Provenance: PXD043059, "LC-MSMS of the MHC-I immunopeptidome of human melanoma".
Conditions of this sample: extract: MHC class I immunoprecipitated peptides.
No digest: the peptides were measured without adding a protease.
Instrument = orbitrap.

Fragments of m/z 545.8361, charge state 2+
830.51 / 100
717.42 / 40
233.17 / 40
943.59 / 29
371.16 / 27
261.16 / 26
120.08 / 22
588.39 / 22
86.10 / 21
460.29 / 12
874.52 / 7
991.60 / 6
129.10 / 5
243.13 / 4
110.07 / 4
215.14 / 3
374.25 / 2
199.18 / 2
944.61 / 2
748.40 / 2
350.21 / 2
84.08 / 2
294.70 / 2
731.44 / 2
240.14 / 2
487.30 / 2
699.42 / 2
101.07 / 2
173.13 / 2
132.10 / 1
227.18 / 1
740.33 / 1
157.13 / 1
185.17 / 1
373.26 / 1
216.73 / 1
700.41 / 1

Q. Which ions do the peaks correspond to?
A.
830.51: y7
717.42: y6
233.17: a2
943.59: y8
261.16: b2
120.08: imm F
588.39: y5
86.10: imm L/I
460.29: y4
874.52: b7
243.13: int. LE
215.14: int. LE-CO
374.25: b3
199.18: int. LL-CO
350.21: y6-H2O 2+
84.08: imm K-NH3
294.70: y5 2+
487.30: b8 2+
699.42: y6-H2O
227.18: int. LL
373.26: y3
700.41: b6-H2O

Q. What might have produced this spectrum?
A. FLLEKSRVV
Probability: 99%

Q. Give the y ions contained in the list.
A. y3, y4, y5, y6, y7 and y8.

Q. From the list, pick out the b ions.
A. b2, b3, b7 and b8.

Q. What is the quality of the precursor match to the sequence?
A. The calculated m/z equals 545.8346; accordingly, the error equals +2.8 ppm.

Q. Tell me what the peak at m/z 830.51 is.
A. The identity of the m/z 830.51 peak is y7: the last 7 residues (LEKSRVV), charge 1+.